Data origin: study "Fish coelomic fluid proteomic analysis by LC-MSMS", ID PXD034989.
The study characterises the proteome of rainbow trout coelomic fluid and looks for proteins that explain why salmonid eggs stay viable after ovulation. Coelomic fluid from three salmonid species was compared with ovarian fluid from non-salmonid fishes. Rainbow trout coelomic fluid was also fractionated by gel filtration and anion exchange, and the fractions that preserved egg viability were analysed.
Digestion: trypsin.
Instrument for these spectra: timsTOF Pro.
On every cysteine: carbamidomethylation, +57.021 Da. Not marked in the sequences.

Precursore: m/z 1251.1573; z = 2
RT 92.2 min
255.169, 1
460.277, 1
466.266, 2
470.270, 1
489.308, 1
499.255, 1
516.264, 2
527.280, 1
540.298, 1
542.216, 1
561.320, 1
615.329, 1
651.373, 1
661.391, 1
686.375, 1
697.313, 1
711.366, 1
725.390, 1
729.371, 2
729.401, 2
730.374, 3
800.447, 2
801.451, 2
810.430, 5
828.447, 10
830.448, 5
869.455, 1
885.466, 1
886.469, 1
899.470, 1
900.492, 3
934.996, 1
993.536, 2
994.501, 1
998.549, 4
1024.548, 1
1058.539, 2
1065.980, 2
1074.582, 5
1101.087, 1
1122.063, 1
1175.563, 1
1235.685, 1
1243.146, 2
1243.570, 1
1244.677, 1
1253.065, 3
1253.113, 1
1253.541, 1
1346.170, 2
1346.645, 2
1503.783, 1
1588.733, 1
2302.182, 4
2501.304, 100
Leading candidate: SITDVVNVGIGGSDLGPLM[+15.9949]VTEALK
Match probability: 0.90
PTMs: oxidation on M19; Formula: C108H185N27O38S; Theoretical neutral mass: 2500.3095 Da; Neutral mass: 2500.300 Da; Order not shown by the fragments: S1-V5, G11-L15, G16-V20, E22-K25
Fragment annotation:
255.169, 1 (?)
460.277, 1 (y4)
466.266, 2 (?)
470.270, 1 (?)
489.308, 1 (?)
499.255, 1 (?)
516.264, 2 (b5)
527.280, 1 (?)
540.298, 1 (?)
542.216, 1 (?)
561.320, 1 (y5)
615.329, 1 (b6)
651.373, 1 (?)
661.391, 1 (?)
686.375, 1 (y13-H2O++)
697.313, 1 (?)
711.366, 1 (b7-H2O)
725.390, 1 (?)
729.371, 2 (b7)
729.401, 2 (?)
730.374, 3 (?)
800.447, 2 (a8)
801.451, 2 (?)
810.430, 5 (b8-H2O)
828.447, 10 (b8)
830.448, 5 (?)
869.455, 1 (?)
885.466, 1 (b9)
886.469, 1 (?)
899.470, 1 (?)
900.492, 3 (?)
934.996, 1 (y19-H2O++)
993.536, 2 (y20++)
994.501, 1 (?)
998.549, 4 (b10)
1024.548, 1 (?)
1058.539, 2 (?)
1065.980, 2 (?)
1074.582, 5 (y10)
1101.087, 1 (?)
1122.063, 1 (?)
1175.563, 1 (?)
1235.685, 1 (?)
1243.146, 2 (?)
1243.570, 1 (?)
1244.677, 1 (?)
1253.065, 3 (?)
1253.113, 1 (?)
1253.541, 1 (?)
1346.170, 2 (?)
1346.645, 2 (?)
1503.783, 1 (y15)
1588.733, 1 (?)
2302.182, 4 (?)
2501.304, 100 (precursor)